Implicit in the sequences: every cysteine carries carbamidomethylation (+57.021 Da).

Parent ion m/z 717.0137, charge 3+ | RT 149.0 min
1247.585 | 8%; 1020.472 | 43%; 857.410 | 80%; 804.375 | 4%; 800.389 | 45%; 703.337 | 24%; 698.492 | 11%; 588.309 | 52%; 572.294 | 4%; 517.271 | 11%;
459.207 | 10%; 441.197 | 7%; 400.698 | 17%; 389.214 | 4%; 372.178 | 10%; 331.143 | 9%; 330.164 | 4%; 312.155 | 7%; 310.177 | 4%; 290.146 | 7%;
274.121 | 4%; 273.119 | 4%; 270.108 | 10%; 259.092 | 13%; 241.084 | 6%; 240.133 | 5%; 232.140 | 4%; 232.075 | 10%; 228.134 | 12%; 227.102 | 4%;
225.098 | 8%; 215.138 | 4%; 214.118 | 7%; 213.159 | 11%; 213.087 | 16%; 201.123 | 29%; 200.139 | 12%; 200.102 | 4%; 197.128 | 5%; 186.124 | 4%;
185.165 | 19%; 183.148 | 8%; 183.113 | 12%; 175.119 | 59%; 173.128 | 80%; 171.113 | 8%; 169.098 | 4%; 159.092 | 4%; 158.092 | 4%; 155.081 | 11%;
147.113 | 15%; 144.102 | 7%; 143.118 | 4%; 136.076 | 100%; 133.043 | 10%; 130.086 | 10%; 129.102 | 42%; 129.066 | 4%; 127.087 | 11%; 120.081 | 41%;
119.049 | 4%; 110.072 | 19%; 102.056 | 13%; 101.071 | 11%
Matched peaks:
imm Q 101.071
imm E 102.056
int. GP-28 127.087
imm C(cam) 133.043
imm Y 136.076
int. AV-28 143.118
int. GP 155.081
y1-17 158.092
int. AV 171.113
a2 173.128
y1 175.119
b2-18 183.113
int. VN-28 186.124
int. AQ 200.102
int. NL-28 200.139
b2 201.123
int. PD 213.087
int. VN 214.118
int. NL 228.134
int. CA 232.075
int. EE-18 241.084
int. EE 259.092
int. GPD 270.108
y2-17 273.119
int. LC 274.121
y2 290.146
b3-18 312.155
b3 330.164
int. CAV 331.143
int. IEE 372.178
y3 389.214
y7^2+ 400.698
b4-18 441.197
b4 459.207
y4 517.271
b5 572.294
y5 588.309
y6 703.337
y7 800.389
y8 857.410
y9 1020.472
First choice: SIEELCAVNLYGPDAQVDR
Posterior probability: 0.99
Mods: only the fixed ones | Precursor mass error: +1.6 ppm | Cleavages seen: 13 of 18 | Species: Homo sapiens | Observed mass: 2148.019 Da | Order not fixed by the main ion series: S1-I2, C6-L10

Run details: Derived from Homo sapiens. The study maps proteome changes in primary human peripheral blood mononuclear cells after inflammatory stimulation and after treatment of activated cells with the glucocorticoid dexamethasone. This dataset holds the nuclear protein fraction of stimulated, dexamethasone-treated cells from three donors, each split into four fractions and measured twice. Conditions of this sample: material: peripheral blood mononuclear cells; treatment: inflammatory stimulation plus dexamethasone; extract: nuclear proteins; method: Q Exactive LC-MS/MS. The fragments were produced by HCD.